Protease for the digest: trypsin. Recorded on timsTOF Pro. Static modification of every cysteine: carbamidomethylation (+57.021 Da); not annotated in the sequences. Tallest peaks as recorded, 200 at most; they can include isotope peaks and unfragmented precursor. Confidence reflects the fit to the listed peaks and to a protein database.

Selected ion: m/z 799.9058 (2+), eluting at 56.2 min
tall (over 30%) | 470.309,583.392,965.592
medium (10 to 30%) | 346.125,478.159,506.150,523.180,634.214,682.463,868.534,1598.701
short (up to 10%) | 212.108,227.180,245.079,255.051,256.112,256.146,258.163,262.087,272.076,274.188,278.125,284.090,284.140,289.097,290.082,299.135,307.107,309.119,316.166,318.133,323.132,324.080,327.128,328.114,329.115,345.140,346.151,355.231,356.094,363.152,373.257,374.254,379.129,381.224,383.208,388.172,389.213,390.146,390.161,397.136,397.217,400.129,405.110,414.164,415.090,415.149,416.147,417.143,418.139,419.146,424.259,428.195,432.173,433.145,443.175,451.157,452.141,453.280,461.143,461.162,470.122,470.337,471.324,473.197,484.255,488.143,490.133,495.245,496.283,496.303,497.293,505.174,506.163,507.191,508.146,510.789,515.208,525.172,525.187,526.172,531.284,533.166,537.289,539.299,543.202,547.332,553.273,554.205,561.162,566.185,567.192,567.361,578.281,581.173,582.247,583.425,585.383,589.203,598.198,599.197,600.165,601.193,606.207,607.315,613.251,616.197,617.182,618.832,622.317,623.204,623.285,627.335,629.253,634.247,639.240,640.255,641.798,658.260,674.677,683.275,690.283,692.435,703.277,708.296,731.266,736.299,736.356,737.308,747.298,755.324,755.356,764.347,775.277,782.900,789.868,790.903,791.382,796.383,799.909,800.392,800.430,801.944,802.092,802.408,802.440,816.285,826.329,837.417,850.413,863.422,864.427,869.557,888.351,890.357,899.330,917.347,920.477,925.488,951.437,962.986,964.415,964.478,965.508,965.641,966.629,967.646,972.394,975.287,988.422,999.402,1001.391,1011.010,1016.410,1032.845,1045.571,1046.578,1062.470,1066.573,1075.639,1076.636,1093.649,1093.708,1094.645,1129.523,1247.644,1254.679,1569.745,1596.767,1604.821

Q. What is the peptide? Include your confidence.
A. TDECQPWVLPVVR (99%)

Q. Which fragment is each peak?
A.
* 245.079 = int. DE
* 256.146 = int. PW-CO
* 262.087 = int. EC-CO
* 274.188 = y2
* 284.140 = int. PW
* 289.097 = int. CQ
* 290.082 = int. EC
* 318.133 = a3
* 328.114 = b3-H2O
* 346.125 = b3
* 373.257 = y3
* 383.208 = int. PWV
* 400.129 = int. ECQ-H2O
* 405.110 = int. DEC
* 418.139 = int. ECQ
* 419.146 = int. ECQ isotope
* 453.280 = y4-NH3
* 470.309 = y4
* 478.159 = a4
* 488.143 = b4-H2O
* 506.150 = b4
* 533.166 = int. DECQ
* 547.332 = y9(2+)
* 583.392 = y5
* 616.197 = b5-H2O
* 617.182 = b5-NH3
* 618.832 = y10-NH3(2+)
* 634.214 = b5
* 682.463 = y6
* 731.266 = b6
* 790.903 = parent-H2O(2+)
* 791.382 = parent-NH3(2+)
* 868.534 = y7
* 899.330 = b7-H2O
* 917.347 = b7
* 965.592 = y8
* 988.422 = a8
* 1016.410 = b8
* 1093.649 = y9
* 1094.645 = y9 isotope

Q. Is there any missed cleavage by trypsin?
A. No missed sites.

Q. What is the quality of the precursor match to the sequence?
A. Using the theoretical m/z of 799.9034, one obtains an error of +3.0 ppm.

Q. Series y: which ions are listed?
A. y2, y3, y4, y5, y6, y7, y8 and y9.